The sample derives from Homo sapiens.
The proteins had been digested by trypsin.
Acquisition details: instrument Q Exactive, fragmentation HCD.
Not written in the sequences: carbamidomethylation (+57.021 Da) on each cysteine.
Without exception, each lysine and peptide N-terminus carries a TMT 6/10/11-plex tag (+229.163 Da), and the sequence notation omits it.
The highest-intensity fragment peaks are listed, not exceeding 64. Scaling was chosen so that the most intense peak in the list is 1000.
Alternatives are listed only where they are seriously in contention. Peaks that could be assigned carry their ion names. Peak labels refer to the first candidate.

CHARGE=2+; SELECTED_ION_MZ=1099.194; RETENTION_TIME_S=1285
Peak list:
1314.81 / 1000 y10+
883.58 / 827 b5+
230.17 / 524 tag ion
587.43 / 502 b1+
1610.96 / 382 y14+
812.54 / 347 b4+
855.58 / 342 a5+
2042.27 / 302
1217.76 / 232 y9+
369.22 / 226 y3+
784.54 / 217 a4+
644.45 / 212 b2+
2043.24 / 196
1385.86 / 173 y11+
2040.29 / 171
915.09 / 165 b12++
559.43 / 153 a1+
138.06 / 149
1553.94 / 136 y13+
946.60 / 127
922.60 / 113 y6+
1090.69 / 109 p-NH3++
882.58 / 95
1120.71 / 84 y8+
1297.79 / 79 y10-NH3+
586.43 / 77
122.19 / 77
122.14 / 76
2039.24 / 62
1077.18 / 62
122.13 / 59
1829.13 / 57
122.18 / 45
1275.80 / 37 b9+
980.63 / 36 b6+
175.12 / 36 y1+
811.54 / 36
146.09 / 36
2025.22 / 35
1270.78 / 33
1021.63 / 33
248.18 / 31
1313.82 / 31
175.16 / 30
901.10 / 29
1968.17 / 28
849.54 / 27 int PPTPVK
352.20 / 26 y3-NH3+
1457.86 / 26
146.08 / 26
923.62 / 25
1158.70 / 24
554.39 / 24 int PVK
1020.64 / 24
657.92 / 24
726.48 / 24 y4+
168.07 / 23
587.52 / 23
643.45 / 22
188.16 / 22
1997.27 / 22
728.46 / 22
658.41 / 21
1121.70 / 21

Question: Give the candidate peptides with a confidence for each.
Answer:
1) KGPAAPPPTPVKPPR (prob. 0.99)

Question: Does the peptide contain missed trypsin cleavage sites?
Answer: The enzyme failed to cut after K1, giving a count of 1.